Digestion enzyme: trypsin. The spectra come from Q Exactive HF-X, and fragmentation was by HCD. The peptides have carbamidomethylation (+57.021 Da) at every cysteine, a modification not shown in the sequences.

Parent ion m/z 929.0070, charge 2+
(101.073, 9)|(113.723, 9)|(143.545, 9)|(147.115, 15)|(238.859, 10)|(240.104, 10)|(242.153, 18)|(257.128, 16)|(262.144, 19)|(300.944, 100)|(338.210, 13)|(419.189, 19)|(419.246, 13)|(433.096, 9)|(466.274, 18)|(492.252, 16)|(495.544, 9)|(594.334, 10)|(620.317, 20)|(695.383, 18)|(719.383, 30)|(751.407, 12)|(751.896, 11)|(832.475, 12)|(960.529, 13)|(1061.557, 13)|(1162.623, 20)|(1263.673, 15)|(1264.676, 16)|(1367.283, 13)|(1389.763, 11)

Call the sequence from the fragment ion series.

Precursor m/z = 929.0070, charge = 2+, neutral mass = 1855.999 Da.

The y ladder begins at 19.018 (water plus a proton) and is read from the C-terminus:
y1 147.115: +128.097 = K
y2 262.144: +115.029 = D
y4 492.252: +230.108 = a gap (could be E + T, or M + V, in either order)
y5 620.317: +128.065 = Q
y6 719.383: +99.066 = V
y7 832.475: +113.092 = L/I
y8 960.529: +128.054 = Q
y9 1061.557: +101.028 = T
y10 1162.623: +101.066 = T
y11 1263.673: +101.050 = T
The gap from the last y ion to the whole peptide (MH+) is 593.33, which corresponds to a stretch of undetermined residues

Reading the b ions from the N-terminus, with a proton (1.007) as the start:
b(n) 338.210: +337.203 = a stretch of undetermined residues
b(n) 466.274: +128.064 = Q
b(n) 594.334: +128.060 = Q
b(n) 695.383: +101.049 = T

Result: <337.203>QQTTTQLVQ<230.108>DK, incomplete where a mass is shown. Mass does not tell L from I, so L stands for either.

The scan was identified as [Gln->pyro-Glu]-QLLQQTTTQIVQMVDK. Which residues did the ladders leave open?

337.203 Da is [Gln->pyro-Glu]-QLL, whose residues add up to 337.200.
230.108 Da is MV, whose residues add up to 230.109.
Calculated mass 1855.971 Da; observed 1855.999 Da.

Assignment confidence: secure
Peaks accounted for:
* 101.073 = immonium Q
* 147.115 = y1
* 242.153 = int(LQ)
* 257.128 = int(QQ)
* 262.144 = y2
* 338.210 = b3
* 466.274 = b4
* 492.252 = y4
* 594.334 = b5
* 620.317 = y5
* 695.383 = b6
* 719.383 = y6
* 751.407 = y13-H2O²⁺
* 751.896 = y13-NH3²⁺
* 832.475 = y7
* 960.529 = y8
* 1061.557 = y9
* 1162.623 = y10
* 1263.673 = y11
* 1264.676 = y11 M+1